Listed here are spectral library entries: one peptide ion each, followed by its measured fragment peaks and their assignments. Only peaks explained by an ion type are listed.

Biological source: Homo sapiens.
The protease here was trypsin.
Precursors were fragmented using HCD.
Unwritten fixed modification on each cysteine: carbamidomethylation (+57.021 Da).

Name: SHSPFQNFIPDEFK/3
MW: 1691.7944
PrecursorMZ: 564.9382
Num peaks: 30
101.071 10 imm Q
102.055 5 imm E
110.071 6 imm H
120.081 93 imm F
129.102 21 y1-H2O
130.086 10 y1-NH3
147.113 21 y1
213.087 14 int PD
225.098 18 b2
294.123 4 b3-H2O
294.181 38 y2
312.129 14 b3
318.154 10 y5(2+)
342.129 27 int PDE
399.680 6 b7(2+)
405.213 12 y3-H2O
423.223 12 y3
487.231 4 int PFQN
489.198 14 int PDEF
538.248 12 y4
556.252 18 b5
617.293 5 y5-H2O
635.303 100 y5
684.310 10 b6
748.387 18 y6
780.343 4 b7-H2O
798.351 24 b7
928.400 5 b8-NH3
945.418 14 b8
1155.559 7 b10
How sure: very strong, 99%